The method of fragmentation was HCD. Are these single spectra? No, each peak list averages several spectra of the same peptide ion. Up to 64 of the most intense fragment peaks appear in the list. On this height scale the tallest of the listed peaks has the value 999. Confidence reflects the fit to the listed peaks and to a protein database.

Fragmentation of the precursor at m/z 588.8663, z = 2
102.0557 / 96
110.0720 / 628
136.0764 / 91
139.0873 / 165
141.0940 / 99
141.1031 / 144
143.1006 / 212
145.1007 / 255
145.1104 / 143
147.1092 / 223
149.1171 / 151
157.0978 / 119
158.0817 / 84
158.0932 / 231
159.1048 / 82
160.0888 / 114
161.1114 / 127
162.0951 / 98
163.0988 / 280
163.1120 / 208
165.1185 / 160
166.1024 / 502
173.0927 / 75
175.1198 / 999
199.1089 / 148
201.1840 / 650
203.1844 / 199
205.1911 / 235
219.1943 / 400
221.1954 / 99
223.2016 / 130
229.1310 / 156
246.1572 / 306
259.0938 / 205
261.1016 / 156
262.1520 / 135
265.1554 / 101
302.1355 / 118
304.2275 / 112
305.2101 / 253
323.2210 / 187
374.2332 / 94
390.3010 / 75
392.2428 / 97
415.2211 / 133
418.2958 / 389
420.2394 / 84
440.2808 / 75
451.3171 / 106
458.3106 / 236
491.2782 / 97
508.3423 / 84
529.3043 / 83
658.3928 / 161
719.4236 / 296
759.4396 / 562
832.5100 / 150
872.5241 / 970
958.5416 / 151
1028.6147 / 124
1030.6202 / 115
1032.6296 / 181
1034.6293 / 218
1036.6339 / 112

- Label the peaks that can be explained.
  E immonium: 102.0557
y1-NH3+: 158.0932
y1+: 175.1198
y2-NH3+: 229.1310
y2+: 246.1572
internal-TAE: 302.1355
cleaved tag: 305.2101
a1+: 390.3010
internal-TAEI: 415.2211
b1+: 418.2958
y4+: 458.3106
y6+: 658.3928
b4+: 719.4236
y7+: 759.4396
b5+: 832.5100

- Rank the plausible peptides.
  [iTRAQ8plex]-LTAEIVAR 99%

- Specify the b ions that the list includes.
  b1, b4 and b5.

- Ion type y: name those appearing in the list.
  y1, y2, y4, y6 and y7.